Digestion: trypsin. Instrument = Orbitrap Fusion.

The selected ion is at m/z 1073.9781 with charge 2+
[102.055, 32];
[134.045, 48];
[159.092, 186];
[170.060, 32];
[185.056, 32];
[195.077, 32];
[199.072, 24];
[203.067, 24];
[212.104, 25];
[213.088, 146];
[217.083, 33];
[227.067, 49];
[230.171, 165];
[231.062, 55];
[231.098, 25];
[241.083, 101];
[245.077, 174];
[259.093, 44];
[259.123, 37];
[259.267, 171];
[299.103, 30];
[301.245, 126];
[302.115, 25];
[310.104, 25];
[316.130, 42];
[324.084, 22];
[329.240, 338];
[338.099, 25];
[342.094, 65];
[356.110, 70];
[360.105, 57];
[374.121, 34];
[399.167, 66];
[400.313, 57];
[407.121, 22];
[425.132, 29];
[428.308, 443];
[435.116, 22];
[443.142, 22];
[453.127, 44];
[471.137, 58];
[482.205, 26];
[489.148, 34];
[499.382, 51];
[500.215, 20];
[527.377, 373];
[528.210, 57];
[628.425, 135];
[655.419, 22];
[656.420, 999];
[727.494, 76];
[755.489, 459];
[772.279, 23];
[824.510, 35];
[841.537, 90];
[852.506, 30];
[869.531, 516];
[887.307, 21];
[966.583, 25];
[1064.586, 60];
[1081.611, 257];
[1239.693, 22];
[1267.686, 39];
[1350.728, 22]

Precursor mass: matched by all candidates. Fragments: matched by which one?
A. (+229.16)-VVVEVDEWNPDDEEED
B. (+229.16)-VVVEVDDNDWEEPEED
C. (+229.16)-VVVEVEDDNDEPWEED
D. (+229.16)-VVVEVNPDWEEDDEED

Choose D, (+229.16)-VVVEVNPDWEEDDEED. Tally of matched b and y ions: 6 for A, 6 for B, 6 for C and 10 for D.

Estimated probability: 0.99
Peak labels: 656.420 is b4; 869.531 is b6; 755.489 is b5; 428.308 is b2; 527.377 is b3; 329.240 is b1; 1081.611 is b8; 159.092 is Imm-W; 245.077 is y2-H2O; 230.171 is cleaved tag; 213.088 is int. PD; 628.425 is a4; 301.245 is a1; 241.083 is int. EE-H2O; 841.537 is a6; 727.494 is a5; 399.167 is int. PDW; 342.094 is int. EDD-H2O; 1064.586 is b8-NH3; 360.105 is int. EDD; 528.210 is int. PDWE; 400.313 is a2; 231.062 is int. DD; 499.382 is a3; 134.045 is y1; 259.093 is int. EE; 316.130 is int. WE; 1267.686 is b9; 374.121 is y3-H2O; 489.148 is y4-H2O; 102.055 is Imm-E; 852.506 is b6-NH3; 212.104 is int. NP; 966.583 is b7; 231.098 is int. EE-CO; 302.115 is int. DW; 203.067 is int. DD-CO; 772.279 is int. PDWEED; 1239.693 is a9